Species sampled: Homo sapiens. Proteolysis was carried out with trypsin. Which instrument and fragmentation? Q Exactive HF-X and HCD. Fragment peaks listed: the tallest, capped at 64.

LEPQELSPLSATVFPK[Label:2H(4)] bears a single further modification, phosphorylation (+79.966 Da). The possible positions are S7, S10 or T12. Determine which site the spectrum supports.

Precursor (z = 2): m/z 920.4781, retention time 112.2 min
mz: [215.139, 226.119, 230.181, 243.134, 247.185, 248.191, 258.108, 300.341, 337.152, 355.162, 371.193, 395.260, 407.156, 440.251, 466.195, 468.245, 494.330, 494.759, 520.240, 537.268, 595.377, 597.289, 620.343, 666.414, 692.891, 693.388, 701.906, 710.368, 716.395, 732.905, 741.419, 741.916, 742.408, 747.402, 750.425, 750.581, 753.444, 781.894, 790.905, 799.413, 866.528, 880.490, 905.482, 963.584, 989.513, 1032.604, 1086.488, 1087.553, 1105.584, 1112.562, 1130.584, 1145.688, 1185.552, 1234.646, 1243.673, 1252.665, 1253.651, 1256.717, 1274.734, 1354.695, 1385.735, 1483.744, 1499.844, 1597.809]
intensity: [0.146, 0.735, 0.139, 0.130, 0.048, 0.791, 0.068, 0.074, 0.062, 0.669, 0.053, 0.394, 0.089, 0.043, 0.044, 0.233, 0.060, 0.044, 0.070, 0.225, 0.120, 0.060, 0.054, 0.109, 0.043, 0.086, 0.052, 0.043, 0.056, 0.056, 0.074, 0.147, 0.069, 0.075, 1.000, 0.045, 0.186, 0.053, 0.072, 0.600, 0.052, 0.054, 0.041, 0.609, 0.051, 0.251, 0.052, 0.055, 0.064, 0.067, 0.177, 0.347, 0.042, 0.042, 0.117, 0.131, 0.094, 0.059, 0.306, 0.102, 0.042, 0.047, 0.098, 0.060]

The assignment to S7 agrees with y7 at 753.444, y8 at 866.528 and y9 at 963.584, while the assignment to S10 does not. Fits S7, not T12: y5 at 595.377, y7 at 753.444 and y9 at 963.584. The position is S7, as in LEPQELS[Phospho]PLSATVFPK[Label:2H(4)].

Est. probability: 99%
Annotation: 215.139 [a2]; 226.119 [internal-PQ]; 230.181 [y2-H2O]; 243.134 [b2]; 248.191 [y2]; 258.108 [internal-QE]; 337.152 [internal-EPQ-H2O]; 355.162 [internal-EPQ]; 371.193 [internal-QEL]; 395.260 [y3]; 440.251 [a4]; 468.245 [b4]; 494.330 [y4]; 595.377 [y5]; 597.289 [b5]; 666.414 [y6]; 701.906 [y13-H3PO4++]; 710.368 [b6]; 750.425 [y14-H3PO4++]; 753.444 [y7]; 790.905 [y14-NH3++]; 799.413 [y14++]; 866.528 [y8]; 963.584 [y9]; 1032.604 [y10-H3PO4]; 1112.562 [y10-H2O]; 1130.584 [y10]; 1145.688 [y11-H3PO4]; 1243.673 [y11]; 1274.734 [y12-H3PO4]; 1354.695 [y12-H2O]; 1483.744 [y13-NH3]; 1499.844 [y14-H3PO4]; 1597.809 [y14]